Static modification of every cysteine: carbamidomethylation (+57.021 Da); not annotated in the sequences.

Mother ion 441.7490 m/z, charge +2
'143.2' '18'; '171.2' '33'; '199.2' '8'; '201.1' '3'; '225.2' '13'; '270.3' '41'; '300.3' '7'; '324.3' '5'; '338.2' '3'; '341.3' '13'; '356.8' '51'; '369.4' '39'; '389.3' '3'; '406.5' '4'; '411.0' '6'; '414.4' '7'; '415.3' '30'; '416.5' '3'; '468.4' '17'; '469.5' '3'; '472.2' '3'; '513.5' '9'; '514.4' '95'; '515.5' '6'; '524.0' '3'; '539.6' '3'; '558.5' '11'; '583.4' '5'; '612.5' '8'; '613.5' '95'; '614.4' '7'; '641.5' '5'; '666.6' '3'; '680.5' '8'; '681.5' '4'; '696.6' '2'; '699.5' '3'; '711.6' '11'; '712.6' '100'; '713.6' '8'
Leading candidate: AVVVVDDR(+10.01)
Chance of being right: 99%
Mods: a heavy SILAC label on R8 | Theoretical neutral mass: 881.4846 Da | Explained intensity: 84% | Cleavages seen: 6 of 7 | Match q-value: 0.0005 | Source protein: Paraspeckle component 1 (Pspc1, Q8R326) | Location: 184-191 | Taxon: Mus musculus
Ion assignments: a2 (143.2); b2 (171.2); b3 (270.3); y2 (300.3); a4 (341.3); y6^2 (356.8); b4 (369.4); y7^2 (406.5); y3 (415.3); b5 (468.4); b5 M+1 (469.5); y4 (514.4); y4 M+1 (515.5); b6 (583.4); y5 (613.5); y5 M+1 (614.4); b7-H2O (680.5); b7-H2O M+1 (681.5); y6 (712.6); y6 M+1 (713.6)

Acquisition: Source organism: Mus musculus. Proteolytic enzyme: trypsin. Note that the data were acquired on LTQ Orbitrap Velos with CID fragmentation. Fragment masses are of low resolution, good to about 0.5 m/z.